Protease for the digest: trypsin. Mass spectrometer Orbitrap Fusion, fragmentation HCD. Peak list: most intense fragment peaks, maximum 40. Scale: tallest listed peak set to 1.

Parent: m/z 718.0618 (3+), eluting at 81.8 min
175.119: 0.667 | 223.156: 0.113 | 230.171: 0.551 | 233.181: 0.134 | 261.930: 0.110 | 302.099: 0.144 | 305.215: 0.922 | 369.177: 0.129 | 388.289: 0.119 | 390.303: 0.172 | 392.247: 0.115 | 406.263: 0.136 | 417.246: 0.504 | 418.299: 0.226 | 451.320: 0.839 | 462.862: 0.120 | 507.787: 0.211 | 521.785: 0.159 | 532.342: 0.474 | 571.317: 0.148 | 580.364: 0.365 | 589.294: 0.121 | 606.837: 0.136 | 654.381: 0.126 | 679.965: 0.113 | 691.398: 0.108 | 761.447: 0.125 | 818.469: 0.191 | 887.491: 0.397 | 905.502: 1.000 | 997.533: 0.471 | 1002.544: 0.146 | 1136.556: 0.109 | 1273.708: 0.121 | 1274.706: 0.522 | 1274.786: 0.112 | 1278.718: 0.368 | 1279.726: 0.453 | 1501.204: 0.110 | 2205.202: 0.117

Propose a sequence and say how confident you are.
#1 (tmtpro)-LNTQGSHLGSC(cam)IEK(tmtpro) (firm)

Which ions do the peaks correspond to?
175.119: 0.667 [n/a] | 223.156: 0.113 [n/a] | 230.171: 0.551 [n/a] | 233.181: 0.134 [n/a] | 261.930: 0.110 [n/a] | 302.099: 0.144 [n/a] | 305.215: 0.922 [cleaved tag] | 369.177: 0.129 [n/a] | 388.289: 0.119 [n/a] | 390.303: 0.172 [a1] | 392.247: 0.115 [n/a] | 406.263: 0.136 [n/a] | 417.246: 0.504 [n/a] | 418.299: 0.226 [b1] | 451.320: 0.839 [y1] | 462.862: 0.120 [n/a] | 507.787: 0.211 [n/a] | 521.785: 0.159 [b7++] | 532.342: 0.474 [b2] | 571.317: 0.148 [n/a] | 580.364: 0.365 [y2] | 589.294: 0.121 [n/a] | 606.837: 0.136 [b9++] | 654.381: 0.126 [n/a] | 679.965: 0.113 [n/a] | 691.398: 0.108 [n/a] | 761.447: 0.125 [b4] | 818.469: 0.191 [b5] | 887.491: 0.397 [b6-H2O] | 905.502: 1.000 [b6] | 997.533: 0.471 [y6] | 1002.544: 0.146 [n/a] | 1136.556: 0.109 [n/a] | 1273.708: 0.121 [n/a] | 1274.706: 0.522 [n/a] | 1274.786: 0.112 [n/a] | 1278.718: 0.368 [n/a] | 1279.726: 0.453 [n/a] | 1501.204: 0.110 [n/a] | 2205.202: 0.117 [n/a]